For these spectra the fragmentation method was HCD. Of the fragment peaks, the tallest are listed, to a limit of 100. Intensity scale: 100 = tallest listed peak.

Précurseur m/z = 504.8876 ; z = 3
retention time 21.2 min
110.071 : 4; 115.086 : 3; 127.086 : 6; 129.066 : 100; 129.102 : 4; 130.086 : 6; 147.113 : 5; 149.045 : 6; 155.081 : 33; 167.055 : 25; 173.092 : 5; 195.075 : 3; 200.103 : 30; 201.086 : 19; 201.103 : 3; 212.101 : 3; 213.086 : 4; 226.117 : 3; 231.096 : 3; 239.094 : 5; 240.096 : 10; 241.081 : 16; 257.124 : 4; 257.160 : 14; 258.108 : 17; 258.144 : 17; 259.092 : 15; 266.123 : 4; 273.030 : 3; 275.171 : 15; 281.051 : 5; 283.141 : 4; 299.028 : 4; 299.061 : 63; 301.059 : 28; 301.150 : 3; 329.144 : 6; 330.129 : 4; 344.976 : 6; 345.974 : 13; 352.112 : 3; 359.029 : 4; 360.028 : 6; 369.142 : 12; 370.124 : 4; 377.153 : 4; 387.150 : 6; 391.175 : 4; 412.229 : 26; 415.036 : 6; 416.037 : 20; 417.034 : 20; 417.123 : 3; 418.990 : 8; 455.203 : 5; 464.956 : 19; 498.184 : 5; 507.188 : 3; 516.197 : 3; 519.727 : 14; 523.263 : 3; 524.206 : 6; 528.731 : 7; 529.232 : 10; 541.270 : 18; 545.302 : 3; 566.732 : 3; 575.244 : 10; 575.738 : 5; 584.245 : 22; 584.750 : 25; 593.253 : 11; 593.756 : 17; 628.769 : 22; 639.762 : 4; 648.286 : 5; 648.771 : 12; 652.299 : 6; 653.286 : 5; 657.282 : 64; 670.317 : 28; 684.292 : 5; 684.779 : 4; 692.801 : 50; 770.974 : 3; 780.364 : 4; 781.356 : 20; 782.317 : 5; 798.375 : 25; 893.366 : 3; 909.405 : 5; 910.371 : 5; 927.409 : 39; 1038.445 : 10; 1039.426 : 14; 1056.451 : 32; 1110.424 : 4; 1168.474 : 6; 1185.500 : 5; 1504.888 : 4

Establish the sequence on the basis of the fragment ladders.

At charge 3+, a precursor m/z of 504.8876 gives a neutral mass of 1511.641 Da.

y ladder (C-terminus first), start = water + proton (19.018):
y1 147.113: +128.095 = K
y2 275.171: +128.058 = Q
y3 412.229: +137.058 = H
y4 541.270: +129.041 = E
y5 670.317: +129.047 = E
y6 798.375: +128.058 = Q
y7 927.409: +129.034 = E
y8 1056.451: +129.042 = E
y9 1185.500: +129.049 = E
Delta mass, final y ion to intact peptide (MH+): 327.15 = a stretch that the mass alone does not identify

b series, N-terminal residue first, counted from a proton (1.007):
b ion 129.066: +128.059 = possibly Q, or A + G
b ion 200.103: +71.037 = A
b ion 257.124: +57.021 = G

From b 257.124, y 1185.500 and the neutral mass: 71.03 = A

Combined: [128.059]AGAEEEQEEHQK. These steps give only the mass of each gap.

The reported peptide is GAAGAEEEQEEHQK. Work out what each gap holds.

GA weighs 128.059, for the gap of 128.059.
The peptide's calculated mass is 1511.649 Da.

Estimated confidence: very high
Labelled peaks: imm(H) (110.071), b2 (129.066), y1-H2O (129.102), y1-NH3 (130.086), y1 (147.113), int. AE-CO (173.092), b3 (200.103), int. AE (201.086), int. EE-CO (231.096), int. EQ-H2O (240.096), int. EE-H2O (241.081), b4 (257.124), y2-H2O (257.160), int. EQ (258.108), y2-NH3 (258.144), int. EE (259.092), int. HQ (266.123), y2 (275.171), int. AGAE (329.144), int. AEE (330.129), int. EEQ-H2O (369.142), int. EEQ (387.150), y6-NH3(2+) (391.175), y3 (412.229), y7-H2O(2+) (455.203), y8-H2O(2+) (519.727), y4-H2O (523.263), int. QEEH (524.206), y8(2+) (528.731), y4 (541.270), y9-H2O(2+) (584.245), y9-H2O(2+) 13C (584.750), y9(2+) (593.253), y10(2+) (628.769), y11-NH3(2+) (648.771), y5-H2O (652.299), y5-NH3 (653.286), y11(2+) (657.282), y5 (670.317), y12-NH3(2+) (684.292), y12(2+) (692.801), y6-H2O (780.364), y6 (798.375), y7-H2O (909.405), y7 (927.409), y8-H2O (1038.445), y8-NH3 (1039.426), y8 (1056.451), y9-NH3 (1168.474), y9 (1185.500)